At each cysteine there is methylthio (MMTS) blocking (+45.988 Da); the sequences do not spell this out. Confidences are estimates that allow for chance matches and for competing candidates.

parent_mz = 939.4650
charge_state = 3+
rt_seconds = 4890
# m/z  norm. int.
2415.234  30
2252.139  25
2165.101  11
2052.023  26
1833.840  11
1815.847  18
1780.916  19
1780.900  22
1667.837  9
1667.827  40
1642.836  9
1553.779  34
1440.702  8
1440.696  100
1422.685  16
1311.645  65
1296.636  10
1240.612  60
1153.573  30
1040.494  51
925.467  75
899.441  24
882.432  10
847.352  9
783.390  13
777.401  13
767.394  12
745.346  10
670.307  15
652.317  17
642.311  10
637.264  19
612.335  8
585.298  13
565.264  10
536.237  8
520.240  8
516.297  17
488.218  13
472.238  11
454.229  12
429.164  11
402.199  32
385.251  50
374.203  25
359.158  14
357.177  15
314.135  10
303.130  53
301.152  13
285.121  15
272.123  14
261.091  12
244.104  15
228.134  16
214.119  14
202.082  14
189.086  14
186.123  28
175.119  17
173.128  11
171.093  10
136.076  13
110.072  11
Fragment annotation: 175.119: y1 +R, 385.251: y3 +PL, 516.297: y4 +M, 767.394: y6 +NH, 925.467: y8 +GT, 1040.494: y9 +D, 1153.573: y10 +I, 1240.612: y11 +S, 1311.645: y12 +A, 1440.696: y13 +E, 1553.779: y14 +I, 777.401: y14++, 1667.827: y15 +N, 1780.900: y16 +L, 2052.023: y19 +GDV, 2165.101: y20 +L, 2252.139: y21 +S, 189.086: b2 +TS, 303.130: b3 +N, 402.199: b4 +V, 565.264: b5 +Y, 454.229: y8-H2O++, 1422.685: y13-H2O, 882.432: y16-NH3++, 285.121: b3-H2O, 374.203: a4, 186.123: internal-NV-CO, 202.082: internal-SN, 214.119: internal-NV, 228.134: internal-LN, 272.123: internal-GDV, 301.152: internal-SNV, 357.177: internal-NIE, 110.072: imm H, 136.076: imm Y
What it could be: {"TSNVYSLGDVLNIEASIDGTNHMPLR": "very high"}
Modifications: none
Elemental formula: C120H194N34O42S
Monoisotopic mass: 2815.3811 Da
Precursor error: -2.8 ppm
Explained intensity: 72%
Backbone bonds with an ion: 19 of 25
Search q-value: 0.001
Neutral mass: 2815.373 Da
Order not shown by the fragments: T1-S2, G8-V10, G19-T20, N21-H22, P24-L25

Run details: Biological source: Acipenser baerii. Peptides were produced with trypsin as the protease. Note that the instrument was Orbitrap Exploris 480.